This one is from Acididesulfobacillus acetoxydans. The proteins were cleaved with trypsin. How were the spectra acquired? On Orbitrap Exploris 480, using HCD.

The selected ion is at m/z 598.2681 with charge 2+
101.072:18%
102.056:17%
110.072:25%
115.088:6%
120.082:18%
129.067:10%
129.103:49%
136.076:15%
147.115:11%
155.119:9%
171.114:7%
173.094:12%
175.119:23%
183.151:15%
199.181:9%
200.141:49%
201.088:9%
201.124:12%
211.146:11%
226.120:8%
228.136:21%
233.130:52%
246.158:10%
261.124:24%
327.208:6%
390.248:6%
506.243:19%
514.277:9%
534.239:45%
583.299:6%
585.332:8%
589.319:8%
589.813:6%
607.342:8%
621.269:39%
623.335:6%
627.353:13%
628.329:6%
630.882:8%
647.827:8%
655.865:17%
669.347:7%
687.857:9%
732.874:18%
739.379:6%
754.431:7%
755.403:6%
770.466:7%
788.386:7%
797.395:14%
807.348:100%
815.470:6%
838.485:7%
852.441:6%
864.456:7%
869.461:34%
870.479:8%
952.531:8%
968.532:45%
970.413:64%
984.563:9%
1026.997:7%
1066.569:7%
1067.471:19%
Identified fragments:
175.12 y1
246.16 y2
506.24 y4
621.27 y5
807.35 y6
970.41 y7
1067.47 y8
534.24 y8++
129.07 b2
226.12 b3
101.07 a2
102.06 E immonium
136.08 Y immonium
Proposed peptide: GAPYWDMEAR - secure, 99%
PTMs: none
Calculated monoisotopic mass: 1194.5128 Da
Precursor mass error: +7.4 ppm
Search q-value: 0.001
From protein: Glycerol kinase (glpK, A0A8S0WKX7)
Protein positions: 351-360
Neutral mass: 1194.522 Da
Peptide ends: one end was not made by the enzyme
Stretches of unproven order: G1-A2, M7-E8